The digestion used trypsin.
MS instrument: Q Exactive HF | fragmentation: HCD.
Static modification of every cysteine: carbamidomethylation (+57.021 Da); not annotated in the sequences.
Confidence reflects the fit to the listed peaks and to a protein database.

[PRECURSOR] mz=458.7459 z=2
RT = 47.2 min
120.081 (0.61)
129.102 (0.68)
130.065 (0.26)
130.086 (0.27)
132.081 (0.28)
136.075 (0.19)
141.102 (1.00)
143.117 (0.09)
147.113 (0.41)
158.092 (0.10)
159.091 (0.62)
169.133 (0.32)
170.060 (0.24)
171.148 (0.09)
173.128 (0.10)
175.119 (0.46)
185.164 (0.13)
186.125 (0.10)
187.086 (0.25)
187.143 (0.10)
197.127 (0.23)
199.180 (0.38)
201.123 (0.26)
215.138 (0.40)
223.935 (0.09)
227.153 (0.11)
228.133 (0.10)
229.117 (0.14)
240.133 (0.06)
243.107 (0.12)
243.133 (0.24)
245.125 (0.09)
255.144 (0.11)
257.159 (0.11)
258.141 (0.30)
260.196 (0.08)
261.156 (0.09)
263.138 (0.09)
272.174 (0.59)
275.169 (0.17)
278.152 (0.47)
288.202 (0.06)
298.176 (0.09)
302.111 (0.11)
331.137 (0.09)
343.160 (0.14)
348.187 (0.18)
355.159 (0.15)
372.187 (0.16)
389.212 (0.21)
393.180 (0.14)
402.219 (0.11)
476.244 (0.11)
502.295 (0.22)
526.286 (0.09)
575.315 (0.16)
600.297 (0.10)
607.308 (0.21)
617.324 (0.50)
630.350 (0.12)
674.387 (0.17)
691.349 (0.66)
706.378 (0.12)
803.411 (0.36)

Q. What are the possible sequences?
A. LWDLNQK (99%)

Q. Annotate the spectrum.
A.
- 129.102: y1-H2O
- 130.086: y1-NH3
- 147.113: y1
- 159.091: imm(W)
- 257.159: y2-H2O
- 258.141: y2-NH3
- 272.174: a2
- 275.169: y2
- 343.160: internal-DLN
- 372.187: y3-NH3
- 389.212: y3
- 502.295: y4
- 600.297: y5-NH3
- 617.324: y5
- 803.411: y6